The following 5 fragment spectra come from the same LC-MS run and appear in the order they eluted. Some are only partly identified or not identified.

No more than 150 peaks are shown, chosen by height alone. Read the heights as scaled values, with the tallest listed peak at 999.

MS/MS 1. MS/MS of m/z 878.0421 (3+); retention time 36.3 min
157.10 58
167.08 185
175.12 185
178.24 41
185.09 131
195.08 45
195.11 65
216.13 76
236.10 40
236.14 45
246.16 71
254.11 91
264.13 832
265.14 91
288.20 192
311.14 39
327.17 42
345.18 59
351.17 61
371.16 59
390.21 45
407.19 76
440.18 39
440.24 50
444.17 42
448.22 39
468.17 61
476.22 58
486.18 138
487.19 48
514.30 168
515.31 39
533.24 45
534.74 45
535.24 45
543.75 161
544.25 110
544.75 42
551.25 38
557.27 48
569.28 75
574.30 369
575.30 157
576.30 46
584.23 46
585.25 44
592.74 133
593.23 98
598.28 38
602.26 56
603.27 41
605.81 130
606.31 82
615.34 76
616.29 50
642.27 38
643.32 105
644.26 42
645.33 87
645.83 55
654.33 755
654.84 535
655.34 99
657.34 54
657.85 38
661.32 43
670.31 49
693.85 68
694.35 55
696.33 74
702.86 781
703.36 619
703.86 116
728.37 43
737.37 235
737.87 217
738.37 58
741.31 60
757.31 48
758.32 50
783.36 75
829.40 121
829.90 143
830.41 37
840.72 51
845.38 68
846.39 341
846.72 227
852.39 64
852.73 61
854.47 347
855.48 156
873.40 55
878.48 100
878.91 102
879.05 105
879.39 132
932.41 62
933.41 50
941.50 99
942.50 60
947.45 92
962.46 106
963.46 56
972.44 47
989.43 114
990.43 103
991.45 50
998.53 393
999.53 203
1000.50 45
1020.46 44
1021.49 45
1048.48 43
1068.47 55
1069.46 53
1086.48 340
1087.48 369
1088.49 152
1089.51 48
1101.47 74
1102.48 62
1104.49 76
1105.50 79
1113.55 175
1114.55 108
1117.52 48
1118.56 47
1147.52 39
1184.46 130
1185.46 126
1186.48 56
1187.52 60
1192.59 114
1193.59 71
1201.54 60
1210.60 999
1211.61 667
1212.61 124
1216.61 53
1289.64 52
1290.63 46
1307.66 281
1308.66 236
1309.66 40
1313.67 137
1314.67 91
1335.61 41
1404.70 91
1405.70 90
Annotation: [(175.12, "y1 +R"), (390.21, "y3 +SQ"), (574.30, "y5 +PS"), (661.32, "y6 +S"), (1184.46, "y11"), (592.74, "y11^2+"), (216.13, "b2 +SK"), (345.18, "b3 +E"), (616.29, "b6 +PSS"), (1101.47, "b11"), (557.27, "y5-NH3"), (643.32, "y6-H2O"), (932.41, "y9-H3PO4"), (989.43, "y10-H3PO4"), (1086.48, "y11-H3PO4"), (543.75, "y11-H3PO4^2+"), (584.23, "y11-NH3^2+"), (1187.52, "y12-H3PO4"), (327.17, "b3-H2O"), (598.28, "b6-H2O"), (845.38, "precursor-H3PO4^3+"), (544.25, "y11-H3PO4^2+ isotope"), (544.75, "y11-H3PO4^2+ 2nd isotope"), (575.30, "y5 isotope"), (576.30, "y5 2nd isotope"), (593.23, "y11^2+ isotope"), (933.41, "y9-H3PO4 isotope"), (990.43, "y10-H3PO4 isotope"), (1087.48, "y11-H3PO4 isotope"), (1088.49, "y11-H3PO4 2nd isotope"), (1102.48, "b11 isotope"), (1185.46, "y11 isotope"), (1186.48, "y11 2nd isotope")]
Top hit: SKEPSSPGTDDVFTPGS[Phospho]SDSPSSQR
Match probability: 45%
Also possible: SKEPSSPGTDDVFTPGSSDS[Phospho]PSSQR [30%]; SKEPSSPGTDDVFTPGSS[Phospho]DSPSSQR [25%]

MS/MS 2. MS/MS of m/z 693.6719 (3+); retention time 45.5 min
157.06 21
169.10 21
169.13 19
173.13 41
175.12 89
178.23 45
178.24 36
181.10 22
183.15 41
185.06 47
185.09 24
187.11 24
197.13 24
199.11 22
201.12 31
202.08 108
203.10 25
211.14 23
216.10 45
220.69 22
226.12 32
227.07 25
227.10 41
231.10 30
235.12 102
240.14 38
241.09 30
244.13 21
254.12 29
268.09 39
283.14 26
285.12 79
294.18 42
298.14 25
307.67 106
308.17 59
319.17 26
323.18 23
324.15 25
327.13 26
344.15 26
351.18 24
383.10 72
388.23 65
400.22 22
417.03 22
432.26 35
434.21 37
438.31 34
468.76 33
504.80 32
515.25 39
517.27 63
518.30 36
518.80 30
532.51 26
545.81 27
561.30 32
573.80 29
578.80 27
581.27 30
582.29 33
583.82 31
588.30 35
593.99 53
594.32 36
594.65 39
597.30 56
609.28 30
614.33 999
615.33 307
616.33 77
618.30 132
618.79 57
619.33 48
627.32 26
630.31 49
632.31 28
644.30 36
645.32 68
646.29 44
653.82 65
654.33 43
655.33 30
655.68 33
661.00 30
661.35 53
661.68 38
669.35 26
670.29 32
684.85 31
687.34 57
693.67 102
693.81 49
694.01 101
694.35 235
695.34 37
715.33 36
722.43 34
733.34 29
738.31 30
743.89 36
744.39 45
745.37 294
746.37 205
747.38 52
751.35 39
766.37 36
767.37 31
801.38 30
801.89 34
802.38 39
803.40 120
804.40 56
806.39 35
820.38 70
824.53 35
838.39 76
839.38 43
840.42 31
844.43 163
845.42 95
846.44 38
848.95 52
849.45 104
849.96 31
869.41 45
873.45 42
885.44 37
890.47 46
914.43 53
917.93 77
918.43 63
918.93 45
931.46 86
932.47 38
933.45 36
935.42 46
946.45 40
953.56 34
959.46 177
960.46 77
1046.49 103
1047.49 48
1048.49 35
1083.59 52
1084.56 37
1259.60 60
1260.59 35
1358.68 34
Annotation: [(175.12, "y1 +R"), (388.23, "y3 +VN"), (517.27, "y4 +E"), (614.33, "y5 +P"), (307.67, "y5^2+"), (745.37, "y6 +M"), (844.43, "y7 +V"), (959.46, "y8 +D"), (1259.60, "y11 +DGK"), (630.31, "y11^2+"), (1358.68, "y12 +V"), (743.89, "y13^2+ +K"), (848.95, "y15^2+ +PI"), (202.08, "b2 +SN"), (383.10, "b3 +T[Phospho]"), (935.42, "b8"), (733.34, "b13^2+"), (597.30, "y5-NH3"), (890.47, "y16-H3PO4^2+"), (185.06, "b2-NH3"), (285.12, "b3-H3PO4"), (802.38, "b7-H2O"), (609.28, "b11-H2O^2+"), (661.00, "precursor-H3PO4^3+"), (693.67, "precursor^3+"), (183.15, "internal PI-CO"), (199.11, "internal PE-CO"), (211.14, "internal PI"), (227.10, "internal PE"), (244.13, "internal KD"), (400.22, "internal KVDG"), (438.31, "internal PIKV"), (308.17, "y5^2+ isotope"), (615.33, "y5 isotope"), (616.33, "y5 2nd isotope"), (694.01, "precursor^3+ isotope"), (694.35, "precursor^3+ 2nd isotope"), (744.39, "y13^2+ isotope"), (746.37, "y6 isotope"), (747.38, "y6 2nd isotope"), (849.45, "y15^2+ isotope"), (960.46, "y8 isotope")]
Top hit: SNT[Phospho]PIKVDGKDVMPEVNR
Match probability: 99%

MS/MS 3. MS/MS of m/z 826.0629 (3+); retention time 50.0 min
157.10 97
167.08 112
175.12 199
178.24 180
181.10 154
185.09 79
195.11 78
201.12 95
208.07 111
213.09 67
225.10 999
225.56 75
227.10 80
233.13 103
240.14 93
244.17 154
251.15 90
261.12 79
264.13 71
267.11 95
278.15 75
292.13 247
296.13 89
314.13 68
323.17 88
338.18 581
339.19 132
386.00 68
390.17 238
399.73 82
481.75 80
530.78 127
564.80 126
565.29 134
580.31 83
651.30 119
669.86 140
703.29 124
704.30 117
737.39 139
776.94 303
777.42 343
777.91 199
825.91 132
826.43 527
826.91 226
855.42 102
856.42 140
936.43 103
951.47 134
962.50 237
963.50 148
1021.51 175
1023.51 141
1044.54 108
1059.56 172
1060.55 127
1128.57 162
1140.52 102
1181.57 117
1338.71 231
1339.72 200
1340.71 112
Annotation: [(737.39, "y7"), (962.50, "y9 +PQ"), (481.75, "y9^2+"), (1059.56, "y10 +P"), (225.10, "b2 +SH"), (338.18, "b3 +I"), (651.30, "b6 +PSE"), (1128.57, "y11-H3PO4"), (564.80, "y11-H3PO4^2+"), (1338.71, "y13-H3PO4"), (669.86, "y13-H3PO4^2+"), (296.13, "internal PSE-H2O"), (314.13, "internal PSE"), (323.17, "internal PPQ"), (390.17, "internal EPY"), (703.29, "internal PSEPYE"), (339.19, "b3 isotope"), (963.50, "y9 isotope"), (1339.72, "y13-H3PO4 isotope")]
Top hit: SHIPSEPYEPIS[Phospho]PPQGPAVHEK
Match probability: 90%

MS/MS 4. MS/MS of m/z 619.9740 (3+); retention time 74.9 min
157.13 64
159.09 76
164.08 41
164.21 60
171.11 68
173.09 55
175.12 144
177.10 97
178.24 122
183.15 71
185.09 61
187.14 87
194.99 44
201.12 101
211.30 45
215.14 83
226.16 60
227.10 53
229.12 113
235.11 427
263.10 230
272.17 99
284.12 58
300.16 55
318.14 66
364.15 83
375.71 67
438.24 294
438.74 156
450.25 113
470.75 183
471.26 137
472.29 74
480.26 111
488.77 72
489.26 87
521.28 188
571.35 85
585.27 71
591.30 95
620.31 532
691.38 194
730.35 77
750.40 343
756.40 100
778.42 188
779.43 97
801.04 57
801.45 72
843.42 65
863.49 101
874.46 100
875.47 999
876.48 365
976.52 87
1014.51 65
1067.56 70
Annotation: [(175.12, "y1 +R"), (272.17, "y2 +P"), (472.29, "y4 +TV"), (571.35, "y5 +V"), (874.46, "y8 +SSE"), (215.14, "b2 +IT"), (187.14, "a2")]
Top hit: ITFT[Phospho]PSSGISSEVTVPR
Match probability: 55%
Also possible: ITFTPS[Phospho]SGISSEVTVPR [15%]; ITFTPSS[Phospho]GISSEVTVPR [10%]; another sequence or form [20%]

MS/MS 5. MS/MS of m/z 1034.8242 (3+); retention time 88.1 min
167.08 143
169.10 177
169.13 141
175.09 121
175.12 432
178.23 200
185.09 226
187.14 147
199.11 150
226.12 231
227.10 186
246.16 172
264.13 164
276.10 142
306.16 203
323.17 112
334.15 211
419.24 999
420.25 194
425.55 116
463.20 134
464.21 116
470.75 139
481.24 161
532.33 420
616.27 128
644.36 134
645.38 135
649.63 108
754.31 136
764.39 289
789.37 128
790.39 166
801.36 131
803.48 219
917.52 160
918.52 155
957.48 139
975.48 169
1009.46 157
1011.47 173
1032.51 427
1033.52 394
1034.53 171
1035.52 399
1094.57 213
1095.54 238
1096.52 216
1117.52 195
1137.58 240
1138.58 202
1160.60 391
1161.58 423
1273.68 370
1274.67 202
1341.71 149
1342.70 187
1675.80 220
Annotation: [(175.12, "y1 +R"), (419.24, "y3 +PF"), (532.33, "y4 +I"), (803.48, "y7 +GTI"), (917.52, "y8 +N"), (1160.60, "y10 +QD"), (1273.68, "y11 +I"), (481.24, "b5"), (464.21, "b5-NH3"), (764.39, "b8-H3PO4"), (975.48, "b10-H3PO4"), (1032.51, "b11-H3PO4"), (420.25, "y3 isotope"), (918.52, "y8 isotope"), (1033.52, "b11-H3PO4 isotope"), (1034.53, "b11-H3PO4 2nd isotope")]
Top hit: PGPTQTLS[Phospho]PNGENNNDIIQDNGTIIPFR
Match probability: 75%
Also possible: PGPTQT[Phospho]LSPNGENNNDIIQDNGTIIPFR [15%]

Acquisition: The sample material stems from Mus musculus. Conditions of this sample: strain: C57; material: sensorimotor cortex homogenate; treatment: monomeric alpha-synuclein (control); time: 3 months post-injection; extract: phosphopeptide enrichment (PolyMAC). Proteolysis: trypsin. How were the spectra acquired? On Orbitrap Fusion Lumos, using HCD.